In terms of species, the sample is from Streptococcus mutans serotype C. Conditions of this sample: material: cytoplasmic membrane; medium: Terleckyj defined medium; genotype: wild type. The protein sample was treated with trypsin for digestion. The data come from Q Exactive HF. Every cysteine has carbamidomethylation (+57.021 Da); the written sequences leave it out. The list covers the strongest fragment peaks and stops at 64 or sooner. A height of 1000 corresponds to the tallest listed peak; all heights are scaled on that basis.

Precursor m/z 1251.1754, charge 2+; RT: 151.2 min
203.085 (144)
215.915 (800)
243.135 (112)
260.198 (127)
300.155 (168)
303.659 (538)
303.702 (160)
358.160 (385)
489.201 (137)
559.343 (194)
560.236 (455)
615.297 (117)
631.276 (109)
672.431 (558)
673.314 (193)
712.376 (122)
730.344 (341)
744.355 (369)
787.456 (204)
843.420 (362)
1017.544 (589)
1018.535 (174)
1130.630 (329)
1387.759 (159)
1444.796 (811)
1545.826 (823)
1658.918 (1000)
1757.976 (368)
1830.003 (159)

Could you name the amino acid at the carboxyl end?
Lysine, K.

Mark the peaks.
260.198 y2, 559.343 y5, 672.431 y6, 787.456 y7, 1017.544 y9, 1130.630 y10, 1387.759 y13, 1444.796 y14, 1545.826 y15, 1658.918 y16, 1757.976 y17, 203.085 b2, 560.236 b5, 673.314 b6, 744.355 b7, 843.420 b8, 243.135 int LE, 300.155 int DIA, 358.160 int LED, 489.201 int MLED

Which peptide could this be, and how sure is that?
- AMLEDIAVLTGGTVITEDLGLELK, 99%

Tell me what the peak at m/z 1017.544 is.
mz=1017.544; ion=y9; description=the last 9 residues (TEDLGLELK), charge 1+

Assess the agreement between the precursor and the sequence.
Taking 1251.1746 as the calculated m/z, the error equals +0.7 ppm.

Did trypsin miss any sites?
None present.

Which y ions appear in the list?
y2, y5, y6, y7, y9, y10, y13, y14, y15, y16 and y17.